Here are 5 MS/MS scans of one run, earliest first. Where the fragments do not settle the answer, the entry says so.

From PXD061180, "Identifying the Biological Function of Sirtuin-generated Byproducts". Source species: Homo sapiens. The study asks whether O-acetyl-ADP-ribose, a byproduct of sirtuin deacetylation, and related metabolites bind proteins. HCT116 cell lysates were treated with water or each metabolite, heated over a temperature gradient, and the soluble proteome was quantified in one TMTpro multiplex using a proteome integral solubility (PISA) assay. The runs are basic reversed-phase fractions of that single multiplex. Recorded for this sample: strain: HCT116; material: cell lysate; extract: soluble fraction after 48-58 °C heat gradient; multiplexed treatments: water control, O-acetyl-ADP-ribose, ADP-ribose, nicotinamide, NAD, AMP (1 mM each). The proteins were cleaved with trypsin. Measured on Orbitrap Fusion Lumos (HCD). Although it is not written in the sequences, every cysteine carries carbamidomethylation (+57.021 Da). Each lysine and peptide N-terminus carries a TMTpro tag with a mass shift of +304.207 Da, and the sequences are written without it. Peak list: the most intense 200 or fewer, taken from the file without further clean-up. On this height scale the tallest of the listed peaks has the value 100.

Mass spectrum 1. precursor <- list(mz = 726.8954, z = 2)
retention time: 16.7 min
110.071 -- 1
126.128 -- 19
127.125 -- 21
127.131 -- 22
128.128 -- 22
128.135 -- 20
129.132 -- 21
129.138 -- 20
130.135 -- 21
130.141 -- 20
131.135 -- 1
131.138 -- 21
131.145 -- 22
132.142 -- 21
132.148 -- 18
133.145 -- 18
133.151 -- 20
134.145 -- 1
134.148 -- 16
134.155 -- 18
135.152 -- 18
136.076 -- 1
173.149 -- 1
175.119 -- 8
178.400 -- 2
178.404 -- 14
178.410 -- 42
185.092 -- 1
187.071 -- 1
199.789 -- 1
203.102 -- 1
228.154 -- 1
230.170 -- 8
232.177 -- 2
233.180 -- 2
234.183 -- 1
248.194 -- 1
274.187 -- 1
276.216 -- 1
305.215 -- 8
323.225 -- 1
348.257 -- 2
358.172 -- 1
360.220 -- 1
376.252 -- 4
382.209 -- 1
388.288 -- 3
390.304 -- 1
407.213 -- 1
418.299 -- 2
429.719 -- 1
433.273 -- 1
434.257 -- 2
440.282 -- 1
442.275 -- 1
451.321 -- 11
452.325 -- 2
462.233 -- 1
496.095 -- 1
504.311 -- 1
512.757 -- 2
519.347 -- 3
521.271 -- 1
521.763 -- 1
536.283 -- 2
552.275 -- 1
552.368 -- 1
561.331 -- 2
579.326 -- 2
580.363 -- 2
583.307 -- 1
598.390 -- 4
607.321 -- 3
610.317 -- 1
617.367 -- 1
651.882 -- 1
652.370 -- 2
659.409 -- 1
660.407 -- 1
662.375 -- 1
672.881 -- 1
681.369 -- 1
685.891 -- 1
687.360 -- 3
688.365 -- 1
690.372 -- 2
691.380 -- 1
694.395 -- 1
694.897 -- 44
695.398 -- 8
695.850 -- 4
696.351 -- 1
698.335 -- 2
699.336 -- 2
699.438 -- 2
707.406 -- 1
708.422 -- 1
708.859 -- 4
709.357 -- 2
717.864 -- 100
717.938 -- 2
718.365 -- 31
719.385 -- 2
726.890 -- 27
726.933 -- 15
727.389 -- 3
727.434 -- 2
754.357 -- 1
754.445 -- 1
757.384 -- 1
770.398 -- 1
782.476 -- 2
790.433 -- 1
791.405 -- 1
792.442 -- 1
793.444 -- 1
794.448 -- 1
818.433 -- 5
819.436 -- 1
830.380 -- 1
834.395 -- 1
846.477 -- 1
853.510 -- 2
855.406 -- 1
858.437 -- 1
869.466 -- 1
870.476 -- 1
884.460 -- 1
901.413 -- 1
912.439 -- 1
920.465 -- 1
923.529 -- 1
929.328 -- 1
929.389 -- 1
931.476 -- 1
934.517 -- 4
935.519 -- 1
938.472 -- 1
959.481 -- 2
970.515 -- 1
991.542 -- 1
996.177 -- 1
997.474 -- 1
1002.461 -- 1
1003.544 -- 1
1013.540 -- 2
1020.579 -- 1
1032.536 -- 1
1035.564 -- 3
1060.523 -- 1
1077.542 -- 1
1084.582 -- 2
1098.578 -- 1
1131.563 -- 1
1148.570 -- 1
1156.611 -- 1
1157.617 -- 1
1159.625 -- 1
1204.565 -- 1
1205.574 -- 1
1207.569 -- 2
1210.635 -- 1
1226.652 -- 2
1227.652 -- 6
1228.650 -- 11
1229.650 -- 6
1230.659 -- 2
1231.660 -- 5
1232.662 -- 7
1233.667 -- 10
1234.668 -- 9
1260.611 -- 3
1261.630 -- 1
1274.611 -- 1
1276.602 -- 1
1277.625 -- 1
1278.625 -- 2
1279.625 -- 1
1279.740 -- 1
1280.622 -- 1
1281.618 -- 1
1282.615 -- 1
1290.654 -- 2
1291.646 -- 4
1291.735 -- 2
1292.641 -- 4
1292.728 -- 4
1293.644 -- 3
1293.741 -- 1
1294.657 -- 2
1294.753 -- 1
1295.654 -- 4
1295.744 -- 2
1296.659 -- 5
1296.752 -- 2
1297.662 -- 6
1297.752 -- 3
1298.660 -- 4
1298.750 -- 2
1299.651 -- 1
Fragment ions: 126.13 (tag reporter) | 127.13 (tag reporter) | 127.13 (tag reporter) | 128.13 (tag reporter) | 128.14 (tag reporter) | 129.13 (tag reporter) | 129.14 (tag reporter) | 130.14 (tag reporter) | 130.14 (tag reporter) | 131.14 (tag reporter) | 131.14 (tag reporter) | 131.15 (tag reporter) | 132.14 (tag reporter) | 132.15 (tag reporter) | 133.15 (tag reporter) | 133.15 (tag reporter) | 134.15 (tag reporter) | 134.15 (tag reporter) | 134.16 (tag reporter) | 135.15 (tag reporter) | 305.22 (cleaved tag) | 348.26 (a1) | 376.25 (b1) | 451.32 (y1) | 452.33 (y1 13C) | 536.28 (b2) | 579.33 (a3) | 598.39 (y2) | 607.32 (b3) | 694.90 (precursor-CH4SO²⁺) | 695.40 (precursor-CH4SO²⁺ 13C) | 699.44 (y3) | 754.36 (b4) | 782.48 (y4-CH4SO) | 791.41 (b5-CH4SO) | 846.48 (y4) | 853.51 (y5-CH4SO) | 855.41 (b5) | 938.47 (b6-CH4SO) | 1013.54 (y6-CH4SO) | 1060.52 (y6-NH3) | 1077.54 (y6)
Top hit: ACAM[+15.9949]TFK
ID confidence: favoured, 75%
Other contenders: another sequence or form (outside chance, 25%)
Observed mass: 1451.776 Da

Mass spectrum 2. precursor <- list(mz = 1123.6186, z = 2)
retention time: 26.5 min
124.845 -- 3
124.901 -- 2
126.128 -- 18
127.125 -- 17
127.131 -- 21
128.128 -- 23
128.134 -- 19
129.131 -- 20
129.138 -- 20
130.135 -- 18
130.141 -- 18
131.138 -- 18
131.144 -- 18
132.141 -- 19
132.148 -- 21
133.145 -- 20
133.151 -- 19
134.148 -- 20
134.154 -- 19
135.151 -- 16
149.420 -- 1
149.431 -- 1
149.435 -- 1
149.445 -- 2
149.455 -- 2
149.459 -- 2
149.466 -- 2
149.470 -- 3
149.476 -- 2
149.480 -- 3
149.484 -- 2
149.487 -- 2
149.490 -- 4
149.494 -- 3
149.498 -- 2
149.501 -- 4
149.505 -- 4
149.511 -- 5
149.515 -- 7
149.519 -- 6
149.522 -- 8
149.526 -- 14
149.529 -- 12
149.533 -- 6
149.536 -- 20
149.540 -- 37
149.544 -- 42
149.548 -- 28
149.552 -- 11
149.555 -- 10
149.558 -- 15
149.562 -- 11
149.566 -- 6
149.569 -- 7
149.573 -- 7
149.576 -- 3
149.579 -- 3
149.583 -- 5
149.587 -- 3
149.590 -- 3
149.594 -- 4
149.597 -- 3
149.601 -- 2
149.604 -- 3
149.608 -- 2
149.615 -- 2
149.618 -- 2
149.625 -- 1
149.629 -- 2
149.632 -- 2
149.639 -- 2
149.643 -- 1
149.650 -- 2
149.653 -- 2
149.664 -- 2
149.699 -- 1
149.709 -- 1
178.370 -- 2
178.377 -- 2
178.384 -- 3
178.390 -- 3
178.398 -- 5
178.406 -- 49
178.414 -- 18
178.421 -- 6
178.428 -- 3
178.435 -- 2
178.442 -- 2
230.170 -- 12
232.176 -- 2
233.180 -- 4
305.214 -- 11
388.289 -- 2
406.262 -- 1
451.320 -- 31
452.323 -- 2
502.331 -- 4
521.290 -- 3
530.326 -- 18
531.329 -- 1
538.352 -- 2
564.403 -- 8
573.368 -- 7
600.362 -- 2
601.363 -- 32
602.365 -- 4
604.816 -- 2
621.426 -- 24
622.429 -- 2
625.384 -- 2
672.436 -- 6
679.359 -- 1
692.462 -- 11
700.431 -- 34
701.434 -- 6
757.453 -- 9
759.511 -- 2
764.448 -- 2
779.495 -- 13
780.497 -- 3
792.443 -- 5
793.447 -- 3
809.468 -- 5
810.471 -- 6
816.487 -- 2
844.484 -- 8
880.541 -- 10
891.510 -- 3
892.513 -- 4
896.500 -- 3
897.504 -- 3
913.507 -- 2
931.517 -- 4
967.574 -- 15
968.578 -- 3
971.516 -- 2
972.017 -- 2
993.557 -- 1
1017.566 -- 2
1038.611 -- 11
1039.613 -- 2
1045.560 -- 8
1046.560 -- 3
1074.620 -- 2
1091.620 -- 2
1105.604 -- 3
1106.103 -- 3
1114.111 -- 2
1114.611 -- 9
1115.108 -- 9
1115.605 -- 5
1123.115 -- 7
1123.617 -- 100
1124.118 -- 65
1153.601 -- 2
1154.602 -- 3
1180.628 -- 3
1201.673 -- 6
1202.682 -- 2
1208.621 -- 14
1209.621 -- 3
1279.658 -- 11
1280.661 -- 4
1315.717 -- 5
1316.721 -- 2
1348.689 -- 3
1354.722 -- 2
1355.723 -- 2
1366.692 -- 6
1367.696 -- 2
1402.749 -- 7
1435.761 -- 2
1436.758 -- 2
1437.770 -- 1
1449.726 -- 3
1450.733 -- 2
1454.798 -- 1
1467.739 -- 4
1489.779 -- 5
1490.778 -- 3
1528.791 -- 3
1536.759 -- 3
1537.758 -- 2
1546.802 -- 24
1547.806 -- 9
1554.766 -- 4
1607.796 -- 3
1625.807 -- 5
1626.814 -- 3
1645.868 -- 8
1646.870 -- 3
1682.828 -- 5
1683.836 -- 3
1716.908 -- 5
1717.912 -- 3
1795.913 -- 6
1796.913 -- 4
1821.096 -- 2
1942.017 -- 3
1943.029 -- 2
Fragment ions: 126.13 (tag reporter) | 127.13 (tag reporter) | 127.13 (tag reporter) | 128.13 (tag reporter) | 128.13 (tag reporter) | 129.13 (tag reporter) | 129.14 (tag reporter) | 130.14 (tag reporter) | 130.14 (tag reporter) | 131.14 (tag reporter) | 131.14 (tag reporter) | 132.14 (tag reporter) | 132.15 (tag reporter) | 133.15 (tag reporter) | 133.15 (tag reporter) | 134.15 (tag reporter) | 134.15 (tag reporter) | 135.15 (tag reporter) | 305.21 (cleaved tag) | 451.32 (y1) | 452.32 (y1 13C) | 502.33 (a2) | 530.33 (b2) | 531.33 (b2 13C) | 564.40 (y2) | 573.37 (a3) | 601.36 (b3) | 602.37 (b3 13C) | 621.43 (y3) | 622.43 (y3 13C) | 672.44 (a4) | 692.46 (y4) | 700.43 (b4) | 701.43 (b4 13C) | 757.45 (b5) | 779.50 (y5) | 780.50 (y5 13C) | 816.49 (a6) | 844.48 (b6) | 880.54 (y6) | 913.51 (b7-H2O) | 931.52 (b7) | 967.57 (y7) | 968.58 (y7 13C) | 1017.57 (a8) | 1038.61 (y8) | 1039.61 (y8 13C) | 1045.56 (b8) | 1046.56 (b8 13C) | 1114.61 (precursor-H2O²⁺) | 1115.11 (precursor-H2O²⁺ 13C) | 1115.61 (precursor-H2O²⁺ 13C2) | 1123.62 (precursor²⁺) | 1124.12 (precursor²⁺ 13C) | 1180.63 (a9) | 1201.67 (y9) | 1202.68 (y9 13C) | 1208.62 (b9) | 1209.62 (b9 13C) | 1279.66 (b10) | 1280.66 (b10 13C) | 1315.72 (y10) | 1316.72 (y10 13C) | 1348.69 (b11-H2O) | 1366.69 (b11) | 1367.70 (b11 13C) | 1402.75 (y11) | 1449.73 (b12-H2O) | 1450.73 (b12-H2O 13C) | 1467.74 (b12) | 1489.78 (y12) | 1490.78 (y12 13C) | 1528.79 (y13-H2O) | 1536.76 (b13-H2O) | 1537.76 (b13-H2O 13C) | 1546.80 (y13) | 1547.81 (y13 13C) | 1554.77 (b13) | 1607.80 (b14-H2O) | 1625.81 (b14) | 1626.81 (b14 13C) | 1645.87 (y14) | 1646.87 (y14 13C) | 1682.83 (b15) | 1683.84 (b15 13C) | 1716.91 (y15) | 1717.91 (y15 13C) | 1795.91 (b16) | 1796.91 (b16 13C)
Top hit: PQAVGSSNYASTSAGLK
ID confidence: secure, 99%
Other contenders: none close
Molecular formula: C85[13C]14H162N22[15N]4O32 | Share of listed intensity explained: 64% | Protein match: BRISC complex subunit Abraxas 2 (ABRAXAS2, Q15018) | Protein's organism: Homo sapiens | Observed mass: 2245.223 Da

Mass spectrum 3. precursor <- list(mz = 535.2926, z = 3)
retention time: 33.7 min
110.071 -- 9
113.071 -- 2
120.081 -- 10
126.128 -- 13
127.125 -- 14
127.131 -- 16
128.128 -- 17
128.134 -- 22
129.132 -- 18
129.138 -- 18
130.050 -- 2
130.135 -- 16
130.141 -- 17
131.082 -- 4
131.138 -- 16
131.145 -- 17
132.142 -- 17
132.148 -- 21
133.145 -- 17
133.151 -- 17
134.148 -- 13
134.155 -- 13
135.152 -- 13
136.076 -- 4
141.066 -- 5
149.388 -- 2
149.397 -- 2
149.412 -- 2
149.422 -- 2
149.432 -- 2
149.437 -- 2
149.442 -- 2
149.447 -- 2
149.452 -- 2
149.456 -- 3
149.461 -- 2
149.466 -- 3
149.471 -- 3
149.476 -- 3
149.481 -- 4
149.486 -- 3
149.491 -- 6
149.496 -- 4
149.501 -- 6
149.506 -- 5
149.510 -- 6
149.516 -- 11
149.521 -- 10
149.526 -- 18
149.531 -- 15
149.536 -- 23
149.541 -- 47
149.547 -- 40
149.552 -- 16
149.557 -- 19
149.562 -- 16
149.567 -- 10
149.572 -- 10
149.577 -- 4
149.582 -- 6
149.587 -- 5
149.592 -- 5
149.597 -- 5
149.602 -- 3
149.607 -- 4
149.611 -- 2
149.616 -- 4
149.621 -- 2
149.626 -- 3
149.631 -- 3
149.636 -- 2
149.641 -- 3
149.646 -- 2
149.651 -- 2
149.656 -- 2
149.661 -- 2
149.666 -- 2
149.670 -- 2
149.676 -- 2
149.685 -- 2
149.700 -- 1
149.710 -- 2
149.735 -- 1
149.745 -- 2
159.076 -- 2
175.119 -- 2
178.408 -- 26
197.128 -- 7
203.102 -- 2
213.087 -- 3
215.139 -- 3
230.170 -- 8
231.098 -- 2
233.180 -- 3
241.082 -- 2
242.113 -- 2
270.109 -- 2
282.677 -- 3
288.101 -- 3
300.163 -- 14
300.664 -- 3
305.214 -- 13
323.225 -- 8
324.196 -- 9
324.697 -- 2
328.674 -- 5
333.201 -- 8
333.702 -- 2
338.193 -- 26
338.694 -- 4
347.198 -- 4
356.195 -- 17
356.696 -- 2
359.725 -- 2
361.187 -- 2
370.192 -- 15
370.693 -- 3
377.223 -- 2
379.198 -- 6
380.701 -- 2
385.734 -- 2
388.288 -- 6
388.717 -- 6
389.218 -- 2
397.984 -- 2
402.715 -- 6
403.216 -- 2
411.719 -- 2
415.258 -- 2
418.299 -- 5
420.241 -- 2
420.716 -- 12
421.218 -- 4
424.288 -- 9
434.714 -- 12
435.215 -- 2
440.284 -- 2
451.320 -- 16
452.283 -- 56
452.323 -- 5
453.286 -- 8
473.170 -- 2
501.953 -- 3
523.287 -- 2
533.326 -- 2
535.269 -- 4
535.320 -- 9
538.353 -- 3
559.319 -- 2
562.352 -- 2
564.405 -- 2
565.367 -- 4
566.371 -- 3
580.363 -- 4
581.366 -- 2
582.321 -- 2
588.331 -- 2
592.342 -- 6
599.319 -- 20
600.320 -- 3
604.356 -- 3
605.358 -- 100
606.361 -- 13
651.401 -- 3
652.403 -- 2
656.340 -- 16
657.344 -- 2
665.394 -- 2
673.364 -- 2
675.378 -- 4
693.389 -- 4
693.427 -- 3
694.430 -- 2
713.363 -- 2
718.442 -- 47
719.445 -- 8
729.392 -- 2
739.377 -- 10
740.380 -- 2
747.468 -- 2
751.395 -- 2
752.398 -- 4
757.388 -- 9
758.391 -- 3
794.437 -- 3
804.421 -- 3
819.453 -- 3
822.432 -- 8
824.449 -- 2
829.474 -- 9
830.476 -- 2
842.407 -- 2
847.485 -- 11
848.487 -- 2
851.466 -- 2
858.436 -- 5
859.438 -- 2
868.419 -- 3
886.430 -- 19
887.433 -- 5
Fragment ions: 120.08 (F immonium) | 126.13 (tag reporter) | 127.13 (tag reporter) | 127.13 (tag reporter) | 128.13 (tag reporter) | 128.13 (tag reporter) | 129.13 (tag reporter) | 129.14 (tag reporter) | 130.14 (tag reporter) | 130.14 (tag reporter) | 131.14 (tag reporter) | 131.15 (tag reporter) | 132.14 (tag reporter) | 132.15 (tag reporter) | 133.15 (tag reporter) | 133.15 (tag reporter) | 134.15 (tag reporter) | 134.16 (tag reporter) | 135.15 (tag reporter) | 305.21 (cleaved tag) | 359.73 (y4²⁺) | 424.29 (a1) | 451.32 (y1) | 452.28 (b1) | 452.32 (y1 13C) | 453.29 (b1 13C) | 535.32 (b2-CH4SO) | 588.33 (y3-NH3) | 592.34 (b3-CH4SO) | 599.32 (b2) | 600.32 (b2 13C) | 605.36 (y3) | 606.36 (y3 13C) | 656.34 (b3) | 657.34 (b3 13C) | 693.39 (b4-CH4SO) | 718.44 (y4) | 719.45 (y4 13C) | 729.39 (a4) | 739.38 (b4-H2O) | 740.38 (b4-H2O 13C) | 757.39 (b4) | 758.39 (b4 13C) | 822.43 (b5-CH4SO) | 829.47 (y5-H2O) | 830.48 (y5-H2O 13C) | 847.49 (y5) | 848.49 (y5 13C) | 858.44 (a5) | 859.44 (a5 13C) | 868.42 (b5-H2O) | 886.43 (b5) | 887.43 (b5 13C)
Top hit: FM[+15.9949]GTELN[-17.0265]GK
ID confidence: favoured, 75%
Other contenders: another sequence or form (outside chance, 25%)
Observed mass: 1602.856 Da

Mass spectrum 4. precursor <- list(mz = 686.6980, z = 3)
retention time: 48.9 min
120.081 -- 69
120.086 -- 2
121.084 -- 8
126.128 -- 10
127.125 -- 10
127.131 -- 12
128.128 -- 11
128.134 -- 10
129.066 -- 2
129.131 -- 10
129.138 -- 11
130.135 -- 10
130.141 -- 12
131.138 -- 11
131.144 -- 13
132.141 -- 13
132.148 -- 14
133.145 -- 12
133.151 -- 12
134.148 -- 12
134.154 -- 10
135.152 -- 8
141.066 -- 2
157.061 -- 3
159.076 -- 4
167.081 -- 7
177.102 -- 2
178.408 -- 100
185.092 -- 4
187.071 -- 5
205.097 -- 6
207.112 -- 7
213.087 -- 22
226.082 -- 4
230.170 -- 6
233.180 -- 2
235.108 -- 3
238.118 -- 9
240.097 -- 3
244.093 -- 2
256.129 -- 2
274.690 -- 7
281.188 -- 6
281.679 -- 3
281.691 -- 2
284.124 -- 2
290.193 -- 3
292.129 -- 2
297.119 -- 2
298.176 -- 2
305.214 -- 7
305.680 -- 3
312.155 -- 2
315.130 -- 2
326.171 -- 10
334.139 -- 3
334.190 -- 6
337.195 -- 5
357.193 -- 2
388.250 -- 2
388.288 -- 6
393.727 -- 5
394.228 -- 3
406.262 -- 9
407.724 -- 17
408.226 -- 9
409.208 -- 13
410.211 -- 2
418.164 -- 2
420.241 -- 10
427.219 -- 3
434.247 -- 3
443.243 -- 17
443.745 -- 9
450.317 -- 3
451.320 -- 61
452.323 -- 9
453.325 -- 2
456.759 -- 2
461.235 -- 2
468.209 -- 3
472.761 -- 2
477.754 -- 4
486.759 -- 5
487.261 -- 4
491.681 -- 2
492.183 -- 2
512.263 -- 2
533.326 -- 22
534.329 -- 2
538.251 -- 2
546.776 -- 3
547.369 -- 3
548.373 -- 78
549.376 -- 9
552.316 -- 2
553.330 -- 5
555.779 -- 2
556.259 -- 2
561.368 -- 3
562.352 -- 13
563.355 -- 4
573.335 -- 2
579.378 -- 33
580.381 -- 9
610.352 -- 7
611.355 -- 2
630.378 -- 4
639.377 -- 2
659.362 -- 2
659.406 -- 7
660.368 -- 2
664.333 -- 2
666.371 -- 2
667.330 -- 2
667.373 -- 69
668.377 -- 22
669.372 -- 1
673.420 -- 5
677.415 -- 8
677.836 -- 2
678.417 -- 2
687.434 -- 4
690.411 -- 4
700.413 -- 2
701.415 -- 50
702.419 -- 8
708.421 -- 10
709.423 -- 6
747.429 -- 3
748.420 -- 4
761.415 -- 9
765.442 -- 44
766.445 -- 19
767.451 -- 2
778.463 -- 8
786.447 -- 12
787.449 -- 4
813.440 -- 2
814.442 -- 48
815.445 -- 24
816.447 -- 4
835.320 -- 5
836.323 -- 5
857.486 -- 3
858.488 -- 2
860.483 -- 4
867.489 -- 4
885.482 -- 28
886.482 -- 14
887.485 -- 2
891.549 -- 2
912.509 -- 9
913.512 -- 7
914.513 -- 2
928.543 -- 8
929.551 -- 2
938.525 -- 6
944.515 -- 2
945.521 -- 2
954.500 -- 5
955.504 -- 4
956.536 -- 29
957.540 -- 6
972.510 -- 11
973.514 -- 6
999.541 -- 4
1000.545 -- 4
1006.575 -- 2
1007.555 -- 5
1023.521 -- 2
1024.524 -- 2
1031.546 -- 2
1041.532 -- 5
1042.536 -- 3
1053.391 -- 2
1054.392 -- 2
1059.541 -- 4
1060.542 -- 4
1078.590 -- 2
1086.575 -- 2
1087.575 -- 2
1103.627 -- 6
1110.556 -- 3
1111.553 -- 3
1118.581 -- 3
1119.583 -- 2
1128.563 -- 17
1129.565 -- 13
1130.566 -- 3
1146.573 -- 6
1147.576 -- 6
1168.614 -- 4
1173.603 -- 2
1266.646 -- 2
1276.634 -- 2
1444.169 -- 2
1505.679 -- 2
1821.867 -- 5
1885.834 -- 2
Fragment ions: 120.08 (F immonium) | 121.08 (F immonium 13C) | 126.13 (tag reporter) | 127.13 (tag reporter) | 127.13 (tag reporter) | 128.13 (tag reporter) | 128.13 (tag reporter) | 129.13 (tag reporter) | 129.14 (tag reporter) | 130.14 (tag reporter) | 130.14 (tag reporter) | 131.14 (tag reporter) | 131.14 (tag reporter) | 132.14 (tag reporter) | 132.15 (tag reporter) | 133.15 (tag reporter) | 133.15 (tag reporter) | 134.15 (tag reporter) | 134.15 (tag reporter) | 135.15 (tag reporter) | 141.07 (internal AS-H2O) | 159.08 (internal AS) | 177.10 (internal FG-CO) | 187.07 (internal GE) | 205.10 (internal FG) | 207.11 (internal SF-CO) | 235.11 (internal SF) | 281.68 (y2-NH3²⁺) | 290.19 (y2²⁺) | 292.13 (internal SFG) | 297.12 (internal GEQ-H2O) | 305.21 (cleaved tag) | 315.13 (internal GEQ) | 334.14 (internal FGE) | 406.26 (b1) | 451.32 (y1) | 452.32 (y1 13C) | 453.33 (y1 13C2) | 456.76 (y5²⁺) | 553.33 (b2) | 561.37 (y2-H2O) | 562.35 (y2-NH3) | 563.36 (y2-NH3 13C) | 579.38 (y2) | 580.38 (y2 13C) | 610.35 (b3) | 611.36 (b3 13C) | 639.38 (a4) | 667.37 (b4) | 668.38 (b4 13C) | 690.41 (y3-H2O) | 708.42 (y3) | 709.42 (y3 13C) | 747.43 (y4-H2O) | 748.42 (y4-NH3) | 765.44 (y4) | 766.45 (y4 13C) | 767.45 (y4 13C2) | 786.45 (a5) | 787.45 (a5 13C) | 814.44 (b5) | 815.45 (b5 13C) | 816.45 (b5 13C2) | 857.49 (a6) | 858.49 (a6 13C) | 885.48 (b6) | 886.48 (b6 13C) | 887.49 (b6 13C2) | 912.51 (y5) | 913.51 (y5 13C) | 914.51 (y5 13C2) | 944.52 (a7) | 954.50 (b7-H2O) | 955.50 (b7-H2O 13C) | 972.51 (b7) | 973.51 (b7 13C) | 999.54 (y6) | 1000.55 (y6 13C) | 1031.55 (a8) | 1041.53 (b8-H2O) | 1042.54 (b8-H2O 13C) | 1059.54 (b8) | 1060.54 (b8 13C) | 1086.58 (y7) | 1087.58 (y7 13C) | 1118.58 (a9) | 1119.58 (a9 13C) | 1128.56 (b9-H2O) | 1129.57 (b9-H2O 13C) | 1130.57 (b9-H2O 13C2) | 1146.57 (b9) | 1147.58 (b9 13C) | 1173.60 (y8)
Top hit: TFGGFASSSFGEQK
ID confidence: secure, 99%
Other contenders: none close
Molecular formula: C81[13C]14H142N18[15N]4O28 | Share of listed intensity explained: 57% | Protein match: Nuclear pore complex protein Nup214 (NUP214, P35658) | Protein's organism: Homo sapiens | Observed mass: 2057.072 Da

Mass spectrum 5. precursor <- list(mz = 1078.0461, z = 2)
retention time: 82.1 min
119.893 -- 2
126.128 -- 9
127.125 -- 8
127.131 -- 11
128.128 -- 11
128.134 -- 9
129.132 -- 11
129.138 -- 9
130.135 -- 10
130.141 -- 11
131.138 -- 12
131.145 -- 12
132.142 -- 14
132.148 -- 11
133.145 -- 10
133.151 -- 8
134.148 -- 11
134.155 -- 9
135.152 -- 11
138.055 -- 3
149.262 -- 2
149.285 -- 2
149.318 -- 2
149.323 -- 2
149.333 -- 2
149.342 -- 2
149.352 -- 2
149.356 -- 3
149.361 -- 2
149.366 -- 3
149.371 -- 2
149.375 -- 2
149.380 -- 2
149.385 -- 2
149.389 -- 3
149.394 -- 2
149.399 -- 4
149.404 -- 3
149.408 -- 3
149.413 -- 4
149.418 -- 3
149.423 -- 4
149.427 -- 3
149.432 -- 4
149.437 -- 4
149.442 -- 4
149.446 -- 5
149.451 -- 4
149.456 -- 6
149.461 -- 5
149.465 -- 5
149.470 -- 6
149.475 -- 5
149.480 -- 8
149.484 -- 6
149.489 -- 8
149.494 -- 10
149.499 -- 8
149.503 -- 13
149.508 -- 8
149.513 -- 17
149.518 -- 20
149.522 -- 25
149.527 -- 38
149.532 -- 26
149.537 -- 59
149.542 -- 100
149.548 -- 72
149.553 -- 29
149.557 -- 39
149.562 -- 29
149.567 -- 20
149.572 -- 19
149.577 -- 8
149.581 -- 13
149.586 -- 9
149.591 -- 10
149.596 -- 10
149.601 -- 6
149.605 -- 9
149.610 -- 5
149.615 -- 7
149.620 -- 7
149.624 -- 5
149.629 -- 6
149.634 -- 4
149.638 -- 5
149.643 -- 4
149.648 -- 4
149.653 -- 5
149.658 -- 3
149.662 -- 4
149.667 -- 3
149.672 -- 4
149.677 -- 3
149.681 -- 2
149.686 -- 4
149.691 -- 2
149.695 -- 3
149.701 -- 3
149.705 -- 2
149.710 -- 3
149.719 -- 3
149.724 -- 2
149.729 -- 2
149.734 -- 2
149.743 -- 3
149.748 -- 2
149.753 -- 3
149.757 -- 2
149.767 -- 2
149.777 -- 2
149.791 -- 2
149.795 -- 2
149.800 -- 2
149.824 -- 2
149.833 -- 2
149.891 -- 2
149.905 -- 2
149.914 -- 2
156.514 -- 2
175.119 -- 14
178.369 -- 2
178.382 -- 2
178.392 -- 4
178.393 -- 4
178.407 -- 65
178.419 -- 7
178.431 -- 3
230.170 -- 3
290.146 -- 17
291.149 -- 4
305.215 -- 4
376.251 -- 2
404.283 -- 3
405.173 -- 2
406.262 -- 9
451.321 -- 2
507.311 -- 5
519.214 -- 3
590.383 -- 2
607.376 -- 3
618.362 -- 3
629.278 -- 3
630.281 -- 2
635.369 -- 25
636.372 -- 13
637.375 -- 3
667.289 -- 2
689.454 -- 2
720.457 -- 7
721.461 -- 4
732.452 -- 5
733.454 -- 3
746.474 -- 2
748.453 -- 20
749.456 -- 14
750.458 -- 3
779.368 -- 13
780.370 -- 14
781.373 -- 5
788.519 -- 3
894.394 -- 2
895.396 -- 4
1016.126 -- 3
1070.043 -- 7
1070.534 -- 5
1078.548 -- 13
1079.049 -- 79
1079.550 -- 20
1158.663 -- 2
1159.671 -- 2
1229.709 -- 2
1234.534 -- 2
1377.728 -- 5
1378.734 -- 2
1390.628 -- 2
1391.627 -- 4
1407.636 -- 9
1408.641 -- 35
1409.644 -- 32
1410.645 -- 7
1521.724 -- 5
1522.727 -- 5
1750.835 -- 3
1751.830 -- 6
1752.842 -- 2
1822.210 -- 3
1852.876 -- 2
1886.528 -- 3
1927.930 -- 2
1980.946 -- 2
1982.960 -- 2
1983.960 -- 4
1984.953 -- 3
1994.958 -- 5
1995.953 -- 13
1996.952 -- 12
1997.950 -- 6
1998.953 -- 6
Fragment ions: 126.13 (tag reporter) | 127.13 (tag reporter) | 127.13 (tag reporter) | 128.13 (tag reporter) | 128.13 (tag reporter) | 129.13 (tag reporter) | 129.14 (tag reporter) | 130.14 (tag reporter) | 130.14 (tag reporter) | 131.14 (tag reporter) | 131.15 (tag reporter) | 132.14 (tag reporter) | 132.15 (tag reporter) | 133.15 (tag reporter) | 133.15 (tag reporter) | 134.15 (tag reporter) | 134.16 (tag reporter) | 135.15 (tag reporter) | 175.12 (y1) | 290.15 (y2) | 291.15 (y2 13C) | 305.22 (cleaved tag) | 405.17 (y3) | 406.26 (b1) | 507.31 (b2) | 519.21 (y4) | 607.38 (a3) | 635.37 (b3) | 636.37 (b3 13C) | 637.38 (b3 13C2) | 720.46 (a4) | 721.46 (a4 13C) | 748.45 (b4) | 749.46 (b4 13C) | 750.46 (b4 13C2) | 779.37 (y6) | 894.39 (y7) | 1407.64 (y12)
Top hit: TTQIPSSIEDIFNDDR
ID confidence: favoured, 65%
Other contenders: another sequence or form (outside chance, 35%)
Observed mass: 2154.078 Da